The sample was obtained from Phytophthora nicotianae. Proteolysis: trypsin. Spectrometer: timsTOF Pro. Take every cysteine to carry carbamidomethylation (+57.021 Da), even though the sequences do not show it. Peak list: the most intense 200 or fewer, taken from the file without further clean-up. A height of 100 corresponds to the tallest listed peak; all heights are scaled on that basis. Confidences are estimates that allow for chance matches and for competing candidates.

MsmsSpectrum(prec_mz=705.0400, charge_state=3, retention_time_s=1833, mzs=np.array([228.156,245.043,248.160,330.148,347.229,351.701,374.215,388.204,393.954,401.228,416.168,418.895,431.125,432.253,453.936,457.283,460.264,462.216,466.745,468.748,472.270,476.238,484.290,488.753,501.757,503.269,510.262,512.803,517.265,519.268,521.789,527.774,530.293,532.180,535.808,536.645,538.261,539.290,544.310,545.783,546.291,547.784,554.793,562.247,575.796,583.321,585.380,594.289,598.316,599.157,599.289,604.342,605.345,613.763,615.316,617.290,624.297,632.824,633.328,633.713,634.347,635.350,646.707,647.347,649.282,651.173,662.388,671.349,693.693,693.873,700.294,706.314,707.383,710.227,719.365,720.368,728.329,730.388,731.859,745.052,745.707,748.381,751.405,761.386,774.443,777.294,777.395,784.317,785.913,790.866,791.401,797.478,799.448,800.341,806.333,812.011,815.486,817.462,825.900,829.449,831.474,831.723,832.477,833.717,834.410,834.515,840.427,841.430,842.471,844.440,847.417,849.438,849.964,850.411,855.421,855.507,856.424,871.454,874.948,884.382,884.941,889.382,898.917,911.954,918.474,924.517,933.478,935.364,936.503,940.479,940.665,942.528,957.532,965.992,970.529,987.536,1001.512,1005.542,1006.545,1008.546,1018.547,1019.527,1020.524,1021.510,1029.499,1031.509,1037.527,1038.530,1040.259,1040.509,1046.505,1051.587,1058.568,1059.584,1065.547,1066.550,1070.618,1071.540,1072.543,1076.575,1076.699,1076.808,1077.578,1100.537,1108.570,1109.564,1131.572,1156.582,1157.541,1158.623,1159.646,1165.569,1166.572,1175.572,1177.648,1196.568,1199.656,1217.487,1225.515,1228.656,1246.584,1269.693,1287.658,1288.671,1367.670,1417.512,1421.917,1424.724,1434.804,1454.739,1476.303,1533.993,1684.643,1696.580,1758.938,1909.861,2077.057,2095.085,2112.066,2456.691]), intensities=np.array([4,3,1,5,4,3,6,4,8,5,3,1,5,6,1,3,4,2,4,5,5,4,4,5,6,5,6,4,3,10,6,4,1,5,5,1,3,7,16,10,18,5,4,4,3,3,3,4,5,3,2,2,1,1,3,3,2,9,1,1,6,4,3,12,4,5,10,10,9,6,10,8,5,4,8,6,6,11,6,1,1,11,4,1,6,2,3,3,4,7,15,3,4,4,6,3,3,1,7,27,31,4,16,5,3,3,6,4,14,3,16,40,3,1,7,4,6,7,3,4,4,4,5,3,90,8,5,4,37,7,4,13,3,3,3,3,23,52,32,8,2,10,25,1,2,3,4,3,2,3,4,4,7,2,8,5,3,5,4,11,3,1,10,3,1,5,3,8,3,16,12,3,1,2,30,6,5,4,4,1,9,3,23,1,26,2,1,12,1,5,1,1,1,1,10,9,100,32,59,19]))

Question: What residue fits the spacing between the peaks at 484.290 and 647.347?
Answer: The gap comes to 163.057. The residue that fits is tyrosine (Y), residue mass 163.063.

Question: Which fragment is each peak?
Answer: y3 347.229, y6 774.443, y7 831.474, y9 1005.542, y9++ 503.269, y10 1076.575, y12++ 632.824, b4 484.290, b5 647.347, b7 849.438, b8++ 468.748, b9 1037.527, b9++ 519.268, b10 1108.570, b10++ 554.793, b17++ 940.479, y9-H2O 987.536, y10-H2O 1058.568, b6-H2O 730.388, b8-H2O 918.474, b9-H2O 1019.527, b9-H2O++ 510.262, b10-H2O++ 545.783, b16-H2O++ 874.948, y12++ 13C 633.328, y7 13C 832.477, y9 13C 1006.545, b9 13C 1038.530, y10 13C 1077.578

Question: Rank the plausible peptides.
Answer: IRVDYTTSTASSGLQWLSK
Match confidence: very high

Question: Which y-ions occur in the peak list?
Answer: y3, y6, y7, y9, y10 and y12.

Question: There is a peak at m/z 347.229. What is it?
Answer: m/z 347.229 is labelled y3, which refers to the last 3 residues (LSK), charge 1+.

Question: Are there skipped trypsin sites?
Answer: Cleavage was missed after R2, for a total of 1.